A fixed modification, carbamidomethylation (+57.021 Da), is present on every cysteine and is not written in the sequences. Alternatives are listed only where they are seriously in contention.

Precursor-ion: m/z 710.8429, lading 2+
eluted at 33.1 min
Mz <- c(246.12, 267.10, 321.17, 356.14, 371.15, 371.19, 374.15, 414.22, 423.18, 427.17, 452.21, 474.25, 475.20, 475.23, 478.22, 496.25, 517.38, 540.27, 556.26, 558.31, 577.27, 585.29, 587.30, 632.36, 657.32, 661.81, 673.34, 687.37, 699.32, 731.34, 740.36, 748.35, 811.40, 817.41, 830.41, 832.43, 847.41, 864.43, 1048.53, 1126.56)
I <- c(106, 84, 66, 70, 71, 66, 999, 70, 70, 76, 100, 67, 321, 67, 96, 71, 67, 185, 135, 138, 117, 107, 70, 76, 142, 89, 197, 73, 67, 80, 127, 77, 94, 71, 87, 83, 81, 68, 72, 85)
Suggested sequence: TASEPVYVVTPEE - 90%
Elemental formula: C63H97N13O24; Calculated monoisotopic mass: 1419.6769 Da; Precursor error: -4.0 ppm; Bond coverage: 5 of 12; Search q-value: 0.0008; Organism: Caulobacter vibrioides; Neutral mass: 1419.671 Da
Fragment assignments: 374.15 [y3] | 475.20 [y4] | 673.34 [y6] | 556.26 [y5-H2O] | 585.29 [b6] | 1126.56 [b11-H2O] | 847.41 [b8] | 748.35 [b7] | 371.15 [b4-H2O]

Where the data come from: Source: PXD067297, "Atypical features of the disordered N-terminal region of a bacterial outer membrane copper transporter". Organism of origin: Caulobacter vibrioides NA1000. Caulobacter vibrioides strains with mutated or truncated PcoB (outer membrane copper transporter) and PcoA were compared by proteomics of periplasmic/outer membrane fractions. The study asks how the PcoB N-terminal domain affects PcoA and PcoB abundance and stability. Sample conditions: strain: NA1000; medium: PYE. The proteins underwent trypsin digestion. Run on timsTOF Pro.